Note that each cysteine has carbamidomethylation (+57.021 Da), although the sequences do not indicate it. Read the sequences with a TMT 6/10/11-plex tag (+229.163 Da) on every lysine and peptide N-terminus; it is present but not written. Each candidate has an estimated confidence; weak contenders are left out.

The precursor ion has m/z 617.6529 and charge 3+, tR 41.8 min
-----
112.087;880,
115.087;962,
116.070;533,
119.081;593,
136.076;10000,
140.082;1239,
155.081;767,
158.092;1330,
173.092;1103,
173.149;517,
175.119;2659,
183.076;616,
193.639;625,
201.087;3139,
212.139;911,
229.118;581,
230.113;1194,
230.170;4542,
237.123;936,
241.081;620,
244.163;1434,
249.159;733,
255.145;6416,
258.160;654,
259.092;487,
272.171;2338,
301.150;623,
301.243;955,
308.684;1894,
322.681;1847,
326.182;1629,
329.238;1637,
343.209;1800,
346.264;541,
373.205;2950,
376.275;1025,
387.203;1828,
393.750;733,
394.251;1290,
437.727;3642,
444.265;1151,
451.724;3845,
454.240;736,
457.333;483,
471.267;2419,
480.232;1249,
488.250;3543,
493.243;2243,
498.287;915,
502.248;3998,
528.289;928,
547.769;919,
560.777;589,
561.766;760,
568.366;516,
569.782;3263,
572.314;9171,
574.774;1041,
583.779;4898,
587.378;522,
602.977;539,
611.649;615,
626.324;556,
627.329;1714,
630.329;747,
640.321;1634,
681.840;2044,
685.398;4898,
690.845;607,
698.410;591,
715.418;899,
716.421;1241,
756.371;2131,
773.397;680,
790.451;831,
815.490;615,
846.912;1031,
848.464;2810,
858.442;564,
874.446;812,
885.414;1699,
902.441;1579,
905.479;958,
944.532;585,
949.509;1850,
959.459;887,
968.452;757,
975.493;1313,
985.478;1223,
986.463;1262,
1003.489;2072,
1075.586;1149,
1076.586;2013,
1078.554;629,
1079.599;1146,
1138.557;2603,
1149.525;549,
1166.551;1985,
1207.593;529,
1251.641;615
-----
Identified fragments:
Imm-R-NH3 112.087
Imm-Y 136.076
y1-NH3 158.092
y1 175.119
b1²⁺ 193.639
int(TQ) 230.113
cleaved tag 230.170
int(EE-H2O) 241.081
y2-NH3 255.145
b2²⁺ 258.160
int(EE) 259.092
y2 272.171
int(TQA) 301.150
b3²⁺ 322.681
y3-NH3 326.182
y3 343.209
b4²⁺ 387.203
b5²⁺ 451.724
y4-NH3 454.240
y4 471.267
b6-H2O²⁺ 493.243
b2-NH3 498.287
b6²⁺ 502.248
y5 572.314
b7-H2O²⁺ 574.774
b7²⁺ 583.779
prec-H2O³⁺ 611.649
b3-NH3 627.329
b8²⁺ 640.321
b9-H2O²⁺ 681.840
y6 685.398
b9²⁺ 690.845
b4-NH3 756.371
b4 773.397
y7 848.464
a5 874.446
b5-NH3 885.414
b5 902.441
y8 949.509
a6 975.493
b6-H2O 985.478
b6-NH3 986.463
b6 1003.489
y9 1078.554
a7 1138.557
b7-NH3 1149.525
b7 1166.551
y10 1207.593
Top candidate: REEEETYITQAPR
ID confidence: 0.99
Elemental formula: C76[13C]4H128N21[15N]O28 | Theoretical neutral mass: 1849.9373 Da | Share of listed intensity explained: 64% | Bond coverage: 12 of 12 | Residues the ladder does not order: none

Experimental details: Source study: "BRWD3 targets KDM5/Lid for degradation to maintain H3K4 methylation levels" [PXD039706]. Taxonomy: Drosophila melanogaster. The peptides come from proteins digested with trypsin. These are HCD spectra acquired on Orbitrap Fusion.